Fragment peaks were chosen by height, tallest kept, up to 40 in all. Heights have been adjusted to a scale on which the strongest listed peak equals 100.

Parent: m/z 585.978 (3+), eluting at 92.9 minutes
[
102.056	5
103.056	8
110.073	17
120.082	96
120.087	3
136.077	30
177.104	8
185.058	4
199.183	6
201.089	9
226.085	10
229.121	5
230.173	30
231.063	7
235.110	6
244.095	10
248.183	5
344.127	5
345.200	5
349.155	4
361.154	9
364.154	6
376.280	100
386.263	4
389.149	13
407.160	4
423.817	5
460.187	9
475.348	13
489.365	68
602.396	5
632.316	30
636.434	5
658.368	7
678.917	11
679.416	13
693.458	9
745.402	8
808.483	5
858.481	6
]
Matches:
  ENYAELLDDGFLK[TMT6plex] [99%]
Modifications: a TMT 6/10/11-plex tag on K13; Elemental formula: C77[13C]4H123N16[15N]O26; Theoretical neutral mass: 1754.8930 Da; Share of listed intensity explained: 71%; Backbone bonds with an ion: 7 of 12; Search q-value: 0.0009; Measured neutral mass: 1754.912 Da
Explained peaks: y1 (376.280), y2 (489.365), y3 (636.434), y4 (693.458), y5 (808.483), b2 (244.095), b3 (407.160), b2-H2O (226.085), b3-H2O (389.149), b4-H2O (460.187), a1 (102.056), AE internal (201.089), LD internal (229.121), DD internal (231.063), YA internal (235.110), NYA internal (349.155), YAE internal (364.154), F immonium (120.082), Y immonium (136.077), intact tag (230.173)

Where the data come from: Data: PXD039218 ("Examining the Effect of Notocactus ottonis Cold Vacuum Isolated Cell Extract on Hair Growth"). Sample details: organism: Mus musculus; material: skin; treatment: vehicle (propylene glycol, ethanol, water); time: 1 week; fraction: 4. Proteolysis: trypsin. Fragmentation by HCD; spectra measured on Q Exactive.